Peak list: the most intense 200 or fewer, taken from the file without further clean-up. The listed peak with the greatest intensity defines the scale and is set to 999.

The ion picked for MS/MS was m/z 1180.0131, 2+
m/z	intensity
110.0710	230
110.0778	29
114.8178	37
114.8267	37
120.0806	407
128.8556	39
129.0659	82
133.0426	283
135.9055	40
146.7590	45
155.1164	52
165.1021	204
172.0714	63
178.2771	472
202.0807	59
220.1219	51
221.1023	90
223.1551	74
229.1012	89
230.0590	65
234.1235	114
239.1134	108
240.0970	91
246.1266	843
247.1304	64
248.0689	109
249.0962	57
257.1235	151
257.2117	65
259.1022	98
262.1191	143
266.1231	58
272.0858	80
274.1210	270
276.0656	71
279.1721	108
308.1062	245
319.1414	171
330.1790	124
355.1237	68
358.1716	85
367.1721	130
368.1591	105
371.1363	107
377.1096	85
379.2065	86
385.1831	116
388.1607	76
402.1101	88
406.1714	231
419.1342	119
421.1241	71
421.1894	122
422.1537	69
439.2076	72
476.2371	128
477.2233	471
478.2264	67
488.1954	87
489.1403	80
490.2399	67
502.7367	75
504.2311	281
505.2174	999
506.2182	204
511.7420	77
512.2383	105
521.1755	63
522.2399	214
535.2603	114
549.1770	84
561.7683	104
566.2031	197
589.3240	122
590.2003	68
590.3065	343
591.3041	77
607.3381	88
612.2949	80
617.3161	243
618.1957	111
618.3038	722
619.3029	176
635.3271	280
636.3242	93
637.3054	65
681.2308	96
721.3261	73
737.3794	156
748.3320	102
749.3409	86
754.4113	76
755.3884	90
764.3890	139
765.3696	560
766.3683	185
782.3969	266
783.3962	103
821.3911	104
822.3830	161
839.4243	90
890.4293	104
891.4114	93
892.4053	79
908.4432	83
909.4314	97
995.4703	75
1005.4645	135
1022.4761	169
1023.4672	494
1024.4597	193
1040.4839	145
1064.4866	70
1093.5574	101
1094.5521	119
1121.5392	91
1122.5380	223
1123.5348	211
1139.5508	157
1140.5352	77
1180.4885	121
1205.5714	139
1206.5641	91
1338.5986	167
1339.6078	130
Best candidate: QQQHLFGSNVTDC[Carbamidomethyl]SGNFC[Carbamidomethyl]LF
Certainty: 0.99
Mods: carbamidomethylation on C13 and carbamidomethylation on C18
Error: -1.7 ppm
Intensity explained: 63%
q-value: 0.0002
Protein: Serotransferrin (TF, P02787)
Residues: 622-641
Organism: Homo sapiens
Peptide ends: one end was not made by the enzyme
Order not fixed by the main ion series: S8-N9, T11-F17, L19-F20
Ion assignments: y2+ +LF at 279.1721, y3+ +C[Carbamidomethyl] at 439.2076, b2+ +QQ at 257.1235, b3+ +Q at 385.1831, b4+ +H at 522.2399, b5+ +L at 635.3271, b6+ +F at 782.3969, b7+ +G at 839.4243, b9+ +SN at 1040.4839, b10+ +V at 1139.5508, y3-H2O+ at 421.1894, b2-H2O+ at 239.1134, b2-NH3+ at 240.0970, b3-H2O+ at 367.1721, b3-NH3+ at 368.1591, b4-H2O+ at 504.2311, b4-NH3+ at 505.2174, b5-H2O+ at 617.3161, b5-NH3+ at 618.3038, b6-H2O+ at 764.3890, b6-NH3+ at 765.3696, b7-H2O+ at 821.3911, b7-NH3+ at 822.3830, b8-H2O+ at 908.4432, b8-NH3+ at 909.4314, b9-H2O+ at 1022.4761, b9-NH3+ at 1023.4672, b10-H2O+ at 1121.5392, b10-NH3+ at 1122.5380, b10-NH3++ at 561.7683, b11-NH3++ at 612.2949, b12-NH3+ at 1338.5986, internal GN at 172.0714, internal SN at 202.0807, internal C[Carbamidomethyl]S-H2O at 230.0590, internal NF-CO at 234.1235, internal C[Carbamidomethyl]L-CO at 246.1266, internal C[Carbamidomethyl]S at 248.0689, internal GSN at 259.1022, internal NF at 262.1191, internal QH at 266.1231, internal C[Carbamidomethyl]L at 274.1210, internal DC[Carbamidomethyl] at 276.0656, internal FC[Carbamidomethyl] at 308.1062, internal GNF at 319.1414, internal GSNV at 358.1716, internal QHL at 379.2065, internal FGSN at 406.1714, internal C[Carbamidomethyl]SGN at 419.1342, imm H at 110.0710, imm F at 120.0806, imm C(cam) at 133.0426, internal C[Carbamidomethyl]L-CO 13C at 247.1304, b4-NH3+ 13C at 506.2182, b5-NH3+ 13C at 619.3029, b6-NH3+ 13C at 766.3683, b6+ 13C at 783.3962, b10-NH3+ 13C at 1123.5348, b12-NH3+ 13C at 1339.6078

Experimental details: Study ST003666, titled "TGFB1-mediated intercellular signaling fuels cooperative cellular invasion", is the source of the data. Derived from Homo sapiens. Experimental condition: material: conditioned medium; strain: leader subpopulation. The protein sample was treated with trypsin for digestion. The mass spectrometer used was Thermo Orbitrap Fusion Lumos Tribrid, with HCD as the fragmentation method.